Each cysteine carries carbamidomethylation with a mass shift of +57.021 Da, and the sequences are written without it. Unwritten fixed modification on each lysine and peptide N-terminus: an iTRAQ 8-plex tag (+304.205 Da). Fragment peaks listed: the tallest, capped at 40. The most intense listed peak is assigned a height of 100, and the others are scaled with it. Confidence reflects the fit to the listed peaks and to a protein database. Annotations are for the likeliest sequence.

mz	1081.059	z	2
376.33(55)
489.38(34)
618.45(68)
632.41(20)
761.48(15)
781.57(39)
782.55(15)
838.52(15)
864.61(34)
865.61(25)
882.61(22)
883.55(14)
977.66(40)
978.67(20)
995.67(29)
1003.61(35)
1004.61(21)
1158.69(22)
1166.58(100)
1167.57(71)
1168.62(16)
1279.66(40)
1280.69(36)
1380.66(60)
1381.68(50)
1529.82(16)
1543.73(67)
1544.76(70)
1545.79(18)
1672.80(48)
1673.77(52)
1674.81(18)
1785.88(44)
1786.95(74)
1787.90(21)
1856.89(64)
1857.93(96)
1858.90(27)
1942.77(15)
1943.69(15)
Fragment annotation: 376.33: b1, 489.38: b2, 618.45: b3, 632.41: y5, 761.48: y6, 781.57: b4, 782.55: b4+i, 864.61: b5-H2O, 882.61: b5, 883.55: b5+i, 977.66: b6-H2O, 978.67: b6-H2O+i, 995.67: b6, 1003.61: y8, 1004.61: y8+i, 1158.69: b7, 1166.58: y9, 1167.57: y9+i, 1279.66: y10, 1280.69: y10+i, 1380.66: y11, 1381.68: y11+i, 1529.82: b10, 1543.73: y12, 1544.76: y12+i, 1672.80: y13, 1673.77: y13+i, 1785.88: y14
Proposed sequence: ALEYTIYNQELNETR, very high, 99%
Bond coverage: 9 of 14
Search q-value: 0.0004
Measured neutral mass: 2160.103 Da
Residues whose order the peaks leave open: N8-Q9, L11-R15

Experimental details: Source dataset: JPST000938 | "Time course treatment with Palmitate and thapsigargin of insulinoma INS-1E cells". Organism of origin: Rattus rattus. Experimental condition: material: INS-1E insulinoma cells; strain: INS-1E. Proteins were cut into peptides with trypsin. The fragmentation method was CID, and the measurements were made on LTQ Orbitrap Velos. Fragments were measured at unit resolution, so match them within 0.5 m/z.